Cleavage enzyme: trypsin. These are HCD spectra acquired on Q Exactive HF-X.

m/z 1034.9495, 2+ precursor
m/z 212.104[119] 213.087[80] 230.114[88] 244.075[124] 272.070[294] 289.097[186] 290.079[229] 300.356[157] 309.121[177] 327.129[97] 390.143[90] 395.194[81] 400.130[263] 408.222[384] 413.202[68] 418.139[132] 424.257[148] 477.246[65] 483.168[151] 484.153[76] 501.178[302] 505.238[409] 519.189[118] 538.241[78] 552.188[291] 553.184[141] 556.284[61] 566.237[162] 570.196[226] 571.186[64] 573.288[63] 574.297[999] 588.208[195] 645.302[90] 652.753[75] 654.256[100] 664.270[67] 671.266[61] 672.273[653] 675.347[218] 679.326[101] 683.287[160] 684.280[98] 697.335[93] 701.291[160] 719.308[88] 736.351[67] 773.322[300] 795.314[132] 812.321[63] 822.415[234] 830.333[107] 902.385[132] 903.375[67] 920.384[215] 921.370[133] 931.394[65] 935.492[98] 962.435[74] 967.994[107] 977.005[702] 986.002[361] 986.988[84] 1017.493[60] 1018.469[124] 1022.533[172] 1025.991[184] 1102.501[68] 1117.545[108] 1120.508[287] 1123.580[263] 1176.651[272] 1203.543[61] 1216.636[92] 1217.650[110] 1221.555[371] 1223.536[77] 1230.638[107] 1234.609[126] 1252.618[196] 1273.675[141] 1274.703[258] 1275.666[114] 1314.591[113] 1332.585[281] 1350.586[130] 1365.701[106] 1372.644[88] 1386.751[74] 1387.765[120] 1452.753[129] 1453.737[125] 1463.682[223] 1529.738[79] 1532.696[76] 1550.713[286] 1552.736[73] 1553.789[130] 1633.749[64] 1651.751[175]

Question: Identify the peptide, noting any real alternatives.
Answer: EC[Carbamidomethyl]QTSLETSIFTPS[Phospho]PC[Carbamidomethyl]K[Label:2H(4)] [high, 99%]

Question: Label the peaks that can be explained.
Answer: int(QT-H2O) (212.104), int(QT) (230.114), b2-H2O (272.070), int(C[Carbamidomethyl]Q) (289.097), b2 (290.079), a3 (390.143), b3-H2O (400.130), y3 (408.222), b3 (418.139), y4-H3PO4 (477.246), b4-H2O (501.178), b4 (519.189), y5-H3PO4 (574.297), b5-H2O (588.208), y5-H2O (654.256), y5 (672.273), y6-H3PO4 (675.347), b6-H2O (701.291), b6 (719.308), y6 (773.322), y7-H3PO4 (822.415), b7-H2O (830.333), y7-H2O (902.385), y7 (920.384), b8-H2O (931.394), y8-H3PO4 (935.492), y9-H3PO4 (1022.533), y9-H2O (1102.501), y9 (1120.508), y10-H3PO4 (1123.580), y10-H2O (1203.543), y10 (1221.555), y11-H3PO4 (1252.618), y11-H2O (1332.585), y11 (1350.586), y12-H3PO4 (1365.701), y12 (1463.682), y13-H2O (1532.696), y13 (1550.713), y14-H3PO4 (1553.789), y14-H2O (1633.749), y14 (1651.751)

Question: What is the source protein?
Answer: Hamartin (TSC1, Q92574), residues 571 to 587.

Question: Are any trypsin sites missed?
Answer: The peptide contains none.

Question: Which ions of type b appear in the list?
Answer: b2, b3, b4 and b6.

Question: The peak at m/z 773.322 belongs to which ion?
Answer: The ion y6 gives the peak at m/z 773.322; it corresponds to the last 6 residues (TPSPCK), charge 1+.